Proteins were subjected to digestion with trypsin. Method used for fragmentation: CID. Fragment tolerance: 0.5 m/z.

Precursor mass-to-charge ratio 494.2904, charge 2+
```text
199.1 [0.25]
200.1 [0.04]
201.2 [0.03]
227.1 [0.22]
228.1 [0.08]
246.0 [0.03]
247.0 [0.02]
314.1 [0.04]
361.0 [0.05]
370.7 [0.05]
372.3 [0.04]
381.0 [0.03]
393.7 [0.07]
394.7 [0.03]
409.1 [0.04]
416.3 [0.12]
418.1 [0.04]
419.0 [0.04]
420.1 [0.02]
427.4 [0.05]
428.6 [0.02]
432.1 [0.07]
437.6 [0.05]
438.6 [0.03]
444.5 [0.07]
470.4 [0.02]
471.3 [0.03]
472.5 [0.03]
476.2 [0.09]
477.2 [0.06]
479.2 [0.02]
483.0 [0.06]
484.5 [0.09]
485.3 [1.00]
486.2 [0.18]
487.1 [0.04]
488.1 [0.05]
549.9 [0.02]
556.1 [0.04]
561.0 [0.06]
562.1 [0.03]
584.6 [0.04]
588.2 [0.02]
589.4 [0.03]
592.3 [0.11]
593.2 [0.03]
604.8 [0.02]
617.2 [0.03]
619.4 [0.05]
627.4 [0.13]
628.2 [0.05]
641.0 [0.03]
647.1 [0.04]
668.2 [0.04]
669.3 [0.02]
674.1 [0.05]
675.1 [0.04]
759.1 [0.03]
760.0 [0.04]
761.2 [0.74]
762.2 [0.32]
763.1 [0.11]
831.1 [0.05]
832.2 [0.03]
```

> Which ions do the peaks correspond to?
246.0 y2, 432.1 y4, 761.2 y7, 227.1 b2, 314.1 b3, 556.1 b5, 409.1 b4-H2O, 199.1 a2, 485.3 precursor-H2O²⁺, 762.2 y7 isotope

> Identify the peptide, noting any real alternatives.
LLSLEGEVK (confidence 0.99)

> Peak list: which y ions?
y2, y4 and y7.

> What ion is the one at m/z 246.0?
The ion y2 gives the peak at m/z 246.0; it corresponds to the last 2 residues (VK), charge 1+.